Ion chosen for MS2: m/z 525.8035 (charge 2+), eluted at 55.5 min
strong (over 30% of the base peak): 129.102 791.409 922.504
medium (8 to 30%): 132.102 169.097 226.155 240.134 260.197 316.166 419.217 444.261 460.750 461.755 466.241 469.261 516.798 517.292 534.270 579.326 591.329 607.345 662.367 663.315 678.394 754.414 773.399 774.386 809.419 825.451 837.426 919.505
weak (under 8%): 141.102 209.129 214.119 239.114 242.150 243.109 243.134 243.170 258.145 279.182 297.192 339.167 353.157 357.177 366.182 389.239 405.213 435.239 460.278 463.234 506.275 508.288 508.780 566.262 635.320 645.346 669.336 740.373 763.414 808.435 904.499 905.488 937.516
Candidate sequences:
#1 KPAFFAEKL [high]
Molecular formula: C52H79N11O12
Theoretical neutral mass: 1049.5910 Da
Mass error: +1.4 ppm
Explained intensity: 61%
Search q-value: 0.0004
Peaks accounted for:
  132.102 y1
  260.197 y2
  389.239 y3
  460.278 y4
  607.345 y5
  754.414 y6
  825.451 y7
  922.504 y8
  461.755 y8++
  226.155 b2
  297.192 b3
  444.261 b4
  591.329 b5
  662.367 b6
  791.409 b7
  919.505 b8
  243.170 y2-NH3
  904.499 y8-H2O
  209.129 b2-NH3
  279.182 b3-H2O
  214.119 b4-NH3++
  645.346 b6-NH3
  773.399 b7-H2O
  774.386 b7-NH3
  763.414 a7
  516.798 p-H2O++
  517.292 p-NH3++
  141.102 internal PA-CO
  169.097 internal PA
  240.134 internal EK-H2O
  258.145 internal EK
  316.166 internal PAF
  366.182 internal AFF
  463.234 internal PAFF
  534.270 internal PAFFA
  663.315 internal PAFFAE

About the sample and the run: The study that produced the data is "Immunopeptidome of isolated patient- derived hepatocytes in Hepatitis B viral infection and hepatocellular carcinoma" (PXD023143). Material from Homo sapiens was analysed. Sample conditions: extract: HLA-I bound peptides (immunoprecipitation). Note that the peptides were measured with no protease digestion. Note that the data were acquired on Orbitrap Fusion Lumos with HCD fragmentation.